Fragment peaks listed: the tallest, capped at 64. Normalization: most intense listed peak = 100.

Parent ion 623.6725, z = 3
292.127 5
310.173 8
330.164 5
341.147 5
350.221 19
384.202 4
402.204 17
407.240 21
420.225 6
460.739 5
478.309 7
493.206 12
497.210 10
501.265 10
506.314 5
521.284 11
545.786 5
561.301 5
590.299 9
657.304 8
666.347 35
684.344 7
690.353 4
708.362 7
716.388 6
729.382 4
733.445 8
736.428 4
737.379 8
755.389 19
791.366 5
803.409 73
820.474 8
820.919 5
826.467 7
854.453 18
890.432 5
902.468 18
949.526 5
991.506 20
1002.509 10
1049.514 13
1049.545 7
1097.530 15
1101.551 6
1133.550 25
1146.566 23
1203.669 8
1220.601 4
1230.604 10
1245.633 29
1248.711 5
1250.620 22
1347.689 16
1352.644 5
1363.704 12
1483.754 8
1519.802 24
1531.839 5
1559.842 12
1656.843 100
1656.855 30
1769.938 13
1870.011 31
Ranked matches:
  VIHGVINSFVHVEQYK (very strong, 99%)
Modified residues: none
Molecular formula: C87H133N23O23
Monoisotopic mass: 1867.9945 Da
Error: +0.6 ppm
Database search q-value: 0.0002
Taxon: Homo sapiens
Precursor neutral mass: 1867.996 Da
Fragment annotation:
292.127 5 none
310.173 8 y2+
330.164 5 none
341.147 5 none
350.221 19 b3+
384.202 4 internal-FVH
402.204 17 y6++
407.240 21 b4+
420.225 6 y3-H2O+
460.739 5 none
478.309 7 none
493.206 12 none
497.210 10 none
501.265 10 none
506.314 5 b5+
521.284 11 none
545.786 5 none
561.301 5 none
590.299 9 none
657.304 8 none
666.347 35 y5+
684.344 7 none
690.353 4 none
708.362 7 none
716.388 6 b13++
729.382 4 none
733.445 8 b7+
736.428 4 none
737.379 8 none
755.389 19 none
791.366 5 none
803.409 73 y6+
820.474 8 b8+
820.919 5 none
826.467 7 none
854.453 18 none
890.432 5 none
902.468 18 y7+
949.526 5 b9-H2O+
991.506 20 none
1002.509 10 none
1049.514 13 none
1049.545 7 y8+
1097.530 15 none
1101.551 6 none
1133.550 25 none
1146.566 23 none
1203.669 8 b11+
1220.601 4 none
1230.604 10 none
1245.633 29 none
1248.711 5 none
1250.620 22 y10+
1347.689 16 none
1352.644 5 none
1363.704 12 y11+
1483.754 8 none
1519.802 24 y13+
1531.839 5 a14+
1559.842 12 b14+
1656.843 100 none
1656.855 30 y14+
1769.938 13 y15+
1870.011 31 none

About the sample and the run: The sample was obtained from Homo sapiens. Digestion was done with trypsin. The data come from timsTOF Pro. The peak lists were processed by MaxQuant, which moves fragments of known charge to their 1+ m/z.